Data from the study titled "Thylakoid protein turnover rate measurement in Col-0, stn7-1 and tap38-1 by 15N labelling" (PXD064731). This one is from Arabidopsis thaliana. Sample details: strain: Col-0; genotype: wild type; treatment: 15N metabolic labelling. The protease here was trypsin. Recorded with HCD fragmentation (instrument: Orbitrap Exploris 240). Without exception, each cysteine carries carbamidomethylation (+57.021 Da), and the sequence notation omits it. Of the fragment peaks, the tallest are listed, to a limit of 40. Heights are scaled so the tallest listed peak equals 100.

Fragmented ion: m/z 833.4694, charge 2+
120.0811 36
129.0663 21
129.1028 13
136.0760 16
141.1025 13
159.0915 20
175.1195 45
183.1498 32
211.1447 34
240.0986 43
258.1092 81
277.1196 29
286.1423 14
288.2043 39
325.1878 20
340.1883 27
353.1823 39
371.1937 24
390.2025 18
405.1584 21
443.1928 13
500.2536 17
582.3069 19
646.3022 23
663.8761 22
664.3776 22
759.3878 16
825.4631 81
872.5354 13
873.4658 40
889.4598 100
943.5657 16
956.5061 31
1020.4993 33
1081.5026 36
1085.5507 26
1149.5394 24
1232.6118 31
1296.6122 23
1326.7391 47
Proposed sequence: PLEPGTQASVLVADIR (0.85); another sequence or form (0.15)
Modified residues: none
Calculated monoisotopic mass: 1664.9097 Da
Precursor mass error: +8.7 ppm
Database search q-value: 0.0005
Source protein: Elongation factor 2 (LOS1, Q9ASR1)
Residues: 809-824
Taxon: Arabidopsis thaliana
Cleavage: one end was not made by the enzyme
Order not shown by the fragments: P1-L2, P4-Q7, A8-D14
Ion assignments:
1326.7391	y13
175.1195	y1
288.2043	y2
211.1447	b2
183.1498	a2
340.1883	b3
664.3776	y13(2+) isotope
663.8761	y13(2+)
943.5657	y9
286.1423	int. VAD